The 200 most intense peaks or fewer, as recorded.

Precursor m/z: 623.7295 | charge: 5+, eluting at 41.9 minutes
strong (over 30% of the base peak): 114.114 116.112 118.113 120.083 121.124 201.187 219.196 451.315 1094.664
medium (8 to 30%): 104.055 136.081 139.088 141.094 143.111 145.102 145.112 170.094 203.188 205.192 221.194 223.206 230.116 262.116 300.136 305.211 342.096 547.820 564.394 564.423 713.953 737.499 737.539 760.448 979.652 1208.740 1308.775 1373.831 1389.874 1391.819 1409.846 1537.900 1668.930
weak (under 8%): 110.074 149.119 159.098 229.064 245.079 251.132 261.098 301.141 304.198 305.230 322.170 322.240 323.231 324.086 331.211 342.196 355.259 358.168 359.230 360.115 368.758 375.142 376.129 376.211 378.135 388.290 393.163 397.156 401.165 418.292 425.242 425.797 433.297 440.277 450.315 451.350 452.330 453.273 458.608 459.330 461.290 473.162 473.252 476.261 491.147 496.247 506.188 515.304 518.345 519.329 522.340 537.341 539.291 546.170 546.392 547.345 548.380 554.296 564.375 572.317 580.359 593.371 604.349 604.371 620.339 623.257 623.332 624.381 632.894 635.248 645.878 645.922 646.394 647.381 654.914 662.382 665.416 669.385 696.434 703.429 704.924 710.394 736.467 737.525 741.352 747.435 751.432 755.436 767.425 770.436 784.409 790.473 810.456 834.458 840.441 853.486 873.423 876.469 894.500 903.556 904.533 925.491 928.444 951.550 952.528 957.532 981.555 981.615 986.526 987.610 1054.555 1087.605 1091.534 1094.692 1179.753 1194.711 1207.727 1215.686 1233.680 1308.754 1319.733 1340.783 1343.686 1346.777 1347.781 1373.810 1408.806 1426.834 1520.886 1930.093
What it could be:
- [+304.2054]-K[+304.2054]IEDLTTQMFNMEDDMLK[+304.2054], 0.99
PTMs: an iTRAQ 8-plex tag on the N-terminus, an iTRAQ 8-plex tag on K1 and an iTRAQ 8-plex tag on K18
Elemental formula: C114[13C]21H224N31[15N]3O42S3
Monoisotopic mass: 3113.6215 Da
Intensity explained: 35%
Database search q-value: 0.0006
Species: Felis catus
Annotation: 451.315 (y1) | 114.114 (reporter) | 1094.664 (b4) | 116.112 (reporter) | 118.113 (reporter) | 1537.900 (b8) | 564.394 (y2) | 104.055 (imm M) | 305.211 (tag ion) | 1308.775 (b6) | 1668.930 (b9) | 1409.846 (b7) | 760.448 (b8-H2O++) | 1391.819 (b7-H2O) | 979.652 (b3) | 696.434 (b7-H2O++) | 425.797 (b2++) | 646.394 (b6-NH3++) | 654.914 (b6++) | 1179.753 (a5) | 1520.886 (b8-NH3) | 737.525 (b1) | 546.392 (y2-H2O) | 810.456 (y4) | 1930.093 (b11) | 925.491 (y5) | 1207.727 (b5) | 1054.555 (y6) | 604.371 (b5++)

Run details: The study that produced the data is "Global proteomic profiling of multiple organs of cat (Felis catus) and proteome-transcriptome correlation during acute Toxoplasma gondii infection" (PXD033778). Material from Felis catus was analysed. Sample conditions: time: 7 days post-infection. The digest was prepared with trypsin. Instrument: TripleTOF 5600.